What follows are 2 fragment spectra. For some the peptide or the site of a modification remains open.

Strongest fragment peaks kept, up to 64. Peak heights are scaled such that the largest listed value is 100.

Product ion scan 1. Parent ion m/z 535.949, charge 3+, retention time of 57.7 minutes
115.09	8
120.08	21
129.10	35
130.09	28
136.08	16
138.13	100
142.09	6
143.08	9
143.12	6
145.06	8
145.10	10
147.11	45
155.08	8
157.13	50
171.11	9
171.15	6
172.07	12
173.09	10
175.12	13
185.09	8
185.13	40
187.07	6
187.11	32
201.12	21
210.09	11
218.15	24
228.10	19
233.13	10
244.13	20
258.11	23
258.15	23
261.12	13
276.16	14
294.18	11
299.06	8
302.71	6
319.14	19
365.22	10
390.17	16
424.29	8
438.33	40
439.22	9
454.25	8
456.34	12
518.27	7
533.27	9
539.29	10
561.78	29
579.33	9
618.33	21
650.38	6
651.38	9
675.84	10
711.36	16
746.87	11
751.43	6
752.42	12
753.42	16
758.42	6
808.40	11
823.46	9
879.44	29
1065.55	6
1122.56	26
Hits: {"LAADIGK[Carboxymethyl]ANDREFK": 0.75, "other": 0.25}
Peak labels:
- y1+, 147.11
- y2+, 294.18
- y4+, 579.33
- y6+, 808.40
- y7+, 879.44
- y8+, 1065.55
- y8++, 533.27
- y9+, 1122.56
- y9++, 561.78
- y10++, 618.33
- y11++, 675.84
- y12++, 711.36
- y13++, 746.87
- b2+, 185.13
- y1-H2O+, 129.10
- y1-NH3+, 130.09
- a2+, 157.13
- int(AAD), 258.11
- F immonium, 120.08

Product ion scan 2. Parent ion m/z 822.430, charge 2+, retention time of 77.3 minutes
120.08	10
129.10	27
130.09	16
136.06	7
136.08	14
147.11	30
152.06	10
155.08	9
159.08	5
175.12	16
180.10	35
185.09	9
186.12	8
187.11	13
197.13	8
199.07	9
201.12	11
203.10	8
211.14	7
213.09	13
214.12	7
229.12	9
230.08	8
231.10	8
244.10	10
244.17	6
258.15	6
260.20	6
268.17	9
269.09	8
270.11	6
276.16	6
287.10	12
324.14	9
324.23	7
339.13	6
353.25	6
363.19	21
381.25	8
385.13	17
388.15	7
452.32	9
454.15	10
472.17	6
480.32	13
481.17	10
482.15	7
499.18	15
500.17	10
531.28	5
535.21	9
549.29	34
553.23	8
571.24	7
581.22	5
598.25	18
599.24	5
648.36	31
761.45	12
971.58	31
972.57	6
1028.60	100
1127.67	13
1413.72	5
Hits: {"ETGDNVGPLIVK[Carboxymethyl]SEK": 0.75, "other": 0.25}
Peak labels:
- y1+, 147.11
- y2+, 276.16
- y3+, 363.19
- y4+, 549.29
- y5+, 648.36
- y6+, 761.45
- y8+, 971.58
- y9+, 1028.60
- y10+, 1127.67
- b2+, 231.10
- y1-H2O+, 129.10
- y1-NH3+, 130.09
- y2-H2O+, 258.15
- y4-H2O+, 531.28
- b2-H2O+, 213.09
- b3-H2O+, 270.11
- b4-H2O+, 385.13
- b5-H2O+, 499.18
- b5-NH3+, 500.17
- b6-H2O+, 598.25
- b6-NH3+, 599.24
- a2+, 203.10
- int(GP), 155.08
- int(TG), 159.08
- int(NV-CO), 186.12
- int(PL), 211.14
- int(NV), 214.12
- int(DN), 230.08
- int(GPL), 268.17
- int(GDN), 287.10
- int(PLI), 324.23
- int(GPLI), 381.25
- int(TGDN), 388.15

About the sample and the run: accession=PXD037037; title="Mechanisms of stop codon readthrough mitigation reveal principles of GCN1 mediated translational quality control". Species listed for the study: Caenorhabditis elegans and Homo sapiens. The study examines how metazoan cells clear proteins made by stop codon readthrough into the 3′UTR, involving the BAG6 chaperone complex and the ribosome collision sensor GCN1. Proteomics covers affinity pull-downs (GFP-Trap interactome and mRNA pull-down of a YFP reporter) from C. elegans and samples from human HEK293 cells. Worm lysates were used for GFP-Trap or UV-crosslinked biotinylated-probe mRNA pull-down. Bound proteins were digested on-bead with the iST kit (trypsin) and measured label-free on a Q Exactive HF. The protease used was trypsin. For these measurements the instrument was Q Exactive HF and fragmentation was done by HCD.